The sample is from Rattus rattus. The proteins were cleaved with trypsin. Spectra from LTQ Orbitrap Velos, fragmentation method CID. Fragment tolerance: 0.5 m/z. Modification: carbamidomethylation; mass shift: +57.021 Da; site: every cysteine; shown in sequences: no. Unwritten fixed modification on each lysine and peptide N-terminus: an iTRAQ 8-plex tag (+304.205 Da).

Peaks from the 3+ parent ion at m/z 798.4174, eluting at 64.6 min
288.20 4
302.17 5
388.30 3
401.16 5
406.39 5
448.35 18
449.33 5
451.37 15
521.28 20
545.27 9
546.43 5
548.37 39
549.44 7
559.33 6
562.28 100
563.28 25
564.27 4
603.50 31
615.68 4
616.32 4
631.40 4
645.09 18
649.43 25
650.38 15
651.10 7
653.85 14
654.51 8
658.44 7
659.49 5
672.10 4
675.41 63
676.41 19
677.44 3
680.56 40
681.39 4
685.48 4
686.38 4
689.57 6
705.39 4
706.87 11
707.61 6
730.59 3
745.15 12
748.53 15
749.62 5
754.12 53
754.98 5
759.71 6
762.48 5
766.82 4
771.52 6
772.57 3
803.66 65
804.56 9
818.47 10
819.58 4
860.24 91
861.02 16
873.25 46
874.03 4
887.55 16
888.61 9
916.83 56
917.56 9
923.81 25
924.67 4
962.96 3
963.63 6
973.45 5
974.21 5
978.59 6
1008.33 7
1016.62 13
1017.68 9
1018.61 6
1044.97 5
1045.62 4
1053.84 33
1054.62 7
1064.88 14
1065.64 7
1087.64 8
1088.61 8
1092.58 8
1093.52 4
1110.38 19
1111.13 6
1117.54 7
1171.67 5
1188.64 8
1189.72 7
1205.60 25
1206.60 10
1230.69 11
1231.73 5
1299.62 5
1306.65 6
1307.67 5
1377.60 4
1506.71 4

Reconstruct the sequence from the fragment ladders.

The precursor at m/z 798.4174, charge 3+, has a neutral mass of 2392.230 Da.

y-ion ladder, read starting at the C-terminus, from H2O plus a proton (19.018):
y2 288.20: +269.18 = tentatively L/I + R, order unknown
y3 448.35: +160.15 = C(+57.02)
y4 562.28: +113.93 = N
y5 675.41: +113.13 = L/I
y7 887.55: +212.14 = tentatively D + P, or L/I + V, order unknown
y8 1016.62: +129.07 = E
y9 1087.64: +71.02 = A
MH+ - last y ion: 1305.60 = a stretch of undetermined residues

The b ions, taken from the N-terminus, build up from a proton (1.007):
b1 406.39: +405.38 = T with the terminal +304.21
b2 521.28: +114.89 = D
b4 705.39: +184.11 = tentatively A + L/I, or P + S, order unknown
b5 818.47: +113.08 = L/I
b6 978.59: +160.12 = C(+57.02)
b7 1092.58: +113.99 = N
b8 1205.60: +113.02 = L/I
b9 1306.65: +101.05 = T
b11 1506.71: +200.06 = tentatively A + E, or L/I + S, or T + V, order unknown

Sequence with mass gaps: TD[184.11]LCNLTAE[212.14]LNC[269.18]. L stands for leucine or isoleucine, which have the same mass.

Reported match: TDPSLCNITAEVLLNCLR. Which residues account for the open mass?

- PS: calculated 184.085, observed 184.11
- VL: calculated 212.152, observed 212.14
- LR: calculated 269.185, observed 269.18
The peptide's calculated mass is 2392.240 Da.

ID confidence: 0.99
Peaks accounted for:
y2 288.20
b1 406.39
y3 448.35
y3 iso1 449.33
b2 521.28
y4-NH3 545.27
y4 562.28
y4 iso1 563.28
b8 2+ 603.50
b9-H2O 2+ 645.09
b9 2+ 653.85
y5 675.41
y5 iso1 676.41
b10-H2O 2+ 680.56
b10 2+ 689.57
b4 705.39
b11-H2O 2+ 745.15
b11 2+ 754.12
b12 2+ 803.66
b5 818.47
b5 iso1 819.58
b13 2+ 860.24
y7 887.55
b14 2+ 916.83
b6 978.59
y8 1016.62
y8 iso1 1017.68
b16 2+ 1053.84
y9 1087.64
b7 1092.58
b7 iso1 1093.52
b17 2+ 1110.38
y10-NH3 1171.67
b8 1205.60
b8 iso1 1206.60
b9 1306.65
b9 iso1 1307.67
b11 1506.71